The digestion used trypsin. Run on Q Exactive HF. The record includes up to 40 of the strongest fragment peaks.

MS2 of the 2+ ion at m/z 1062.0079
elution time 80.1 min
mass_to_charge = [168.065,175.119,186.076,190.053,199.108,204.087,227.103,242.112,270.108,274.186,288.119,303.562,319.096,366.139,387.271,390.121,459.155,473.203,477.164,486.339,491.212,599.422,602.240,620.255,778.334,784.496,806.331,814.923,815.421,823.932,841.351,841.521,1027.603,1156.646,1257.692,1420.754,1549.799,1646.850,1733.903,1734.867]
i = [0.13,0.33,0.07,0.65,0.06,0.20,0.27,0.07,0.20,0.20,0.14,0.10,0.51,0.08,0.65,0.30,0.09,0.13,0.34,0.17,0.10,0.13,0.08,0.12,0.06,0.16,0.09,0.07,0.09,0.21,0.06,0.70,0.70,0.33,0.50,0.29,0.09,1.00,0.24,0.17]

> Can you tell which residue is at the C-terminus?
Arginine, i.e. R.

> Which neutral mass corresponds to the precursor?
Computed: 2122.001 Da. Method: (m/z − 1.00728) × 2.

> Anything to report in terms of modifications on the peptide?
Yes, the peptide carries acetylation on the N-terminus and oxidation on M1.

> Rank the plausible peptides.
[Acetyl]-M[Oxidation]EASPEYTEWGGQLVLVR
Estimated confidence: 0.99

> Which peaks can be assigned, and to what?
[(175.119, "y1"), (274.186, "y2"), (387.271, "y3"), (486.339, "y4"), (599.422, "y5"), (784.496, "y7"), (841.521, "y8"), (1027.603, "y9"), (1156.646, "y10"), (1257.692, "y11"), (1420.754, "y12"), (1549.799, "y13"), (1646.850, "y14"), (823.932, "y14^2+"), (190.053, "b1"), (319.096, "b2"), (477.164, "b4"), (814.923, "y14-H2O^2+"), (815.421, "y14-NH3^2+"), (459.155, "b4-H2O"), (199.108, "PE-CO internal"), (227.103, "PE internal"), (270.108, "EAS-H2O internal"), (288.119, "EAS internal"), (491.212, "PEYT internal"), (620.255, "PEYTE internal"), (806.331, "PEYTEW internal")]

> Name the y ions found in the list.
y1, y2, y3, y4, y5, y7, y8, y9, y10, y11, y12, y13 and y14.